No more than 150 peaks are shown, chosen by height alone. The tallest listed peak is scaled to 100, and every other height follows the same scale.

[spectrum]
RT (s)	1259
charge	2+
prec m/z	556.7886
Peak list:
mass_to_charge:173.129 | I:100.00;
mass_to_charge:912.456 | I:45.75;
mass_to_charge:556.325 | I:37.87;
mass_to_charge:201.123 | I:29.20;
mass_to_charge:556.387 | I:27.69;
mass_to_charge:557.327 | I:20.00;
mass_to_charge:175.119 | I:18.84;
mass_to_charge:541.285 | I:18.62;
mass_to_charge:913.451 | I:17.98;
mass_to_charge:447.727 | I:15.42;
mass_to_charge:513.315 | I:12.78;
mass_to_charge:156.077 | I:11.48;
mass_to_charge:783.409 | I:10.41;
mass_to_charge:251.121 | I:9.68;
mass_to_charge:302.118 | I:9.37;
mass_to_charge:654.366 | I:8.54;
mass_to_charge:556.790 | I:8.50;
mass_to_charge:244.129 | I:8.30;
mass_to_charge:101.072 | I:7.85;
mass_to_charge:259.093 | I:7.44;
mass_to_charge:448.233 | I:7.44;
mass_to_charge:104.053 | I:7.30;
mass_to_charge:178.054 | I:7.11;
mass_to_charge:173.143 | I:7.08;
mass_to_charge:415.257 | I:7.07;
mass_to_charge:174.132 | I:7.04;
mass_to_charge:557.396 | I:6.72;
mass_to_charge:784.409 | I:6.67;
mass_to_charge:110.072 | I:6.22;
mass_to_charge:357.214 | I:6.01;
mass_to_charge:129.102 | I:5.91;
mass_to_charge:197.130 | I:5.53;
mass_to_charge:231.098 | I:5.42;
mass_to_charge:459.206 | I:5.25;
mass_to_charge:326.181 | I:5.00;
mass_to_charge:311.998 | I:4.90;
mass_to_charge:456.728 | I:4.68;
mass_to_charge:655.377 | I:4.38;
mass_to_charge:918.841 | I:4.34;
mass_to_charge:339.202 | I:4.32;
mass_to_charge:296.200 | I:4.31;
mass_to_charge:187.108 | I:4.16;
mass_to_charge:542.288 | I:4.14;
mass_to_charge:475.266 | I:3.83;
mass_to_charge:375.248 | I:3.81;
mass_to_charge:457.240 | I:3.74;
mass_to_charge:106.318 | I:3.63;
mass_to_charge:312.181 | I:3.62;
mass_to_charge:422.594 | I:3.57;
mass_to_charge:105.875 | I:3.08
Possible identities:
#1 TVEEITQHR (prob. 0.99)
PTMs: none
Formula: C46H77N15O17
Monoisotopic mass: 1111.5622 Da
Precursor mass error: +0.4 ppm
Explained intensity: 58%
Backbone bonds with an ion: 6 of 8
Organism: Marchantia polymorpha
Precursor neutral mass: 1111.563 Da
Peak identities: Imm-Q 101.072, Imm-H 110.072, a2 173.129, a2 M+1 174.132, y1 175.119, b2 201.123, internal EE-CO 231.098, internal EE 259.093, y2 312.181, y7-H2O++ 447.727, y7-H2O++ M+1 448.233, y7++ 456.728, b4 459.206, y4 541.285, y4 M+1 542.288, precursor++ 556.790, y5 654.366, y6 783.409, y6 M+1 784.409, y7 912.456, y7 M+1 913.451

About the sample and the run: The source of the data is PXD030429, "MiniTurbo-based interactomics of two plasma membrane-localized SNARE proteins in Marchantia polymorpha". organism=Marchantia polymorpha. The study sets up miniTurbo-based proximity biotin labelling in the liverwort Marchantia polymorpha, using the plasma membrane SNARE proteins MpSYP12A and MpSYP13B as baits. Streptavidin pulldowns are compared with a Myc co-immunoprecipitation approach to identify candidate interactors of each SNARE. Proteins were proteolysed with trypsin. MS/MS on Q Exactive, fragmentation by HCD.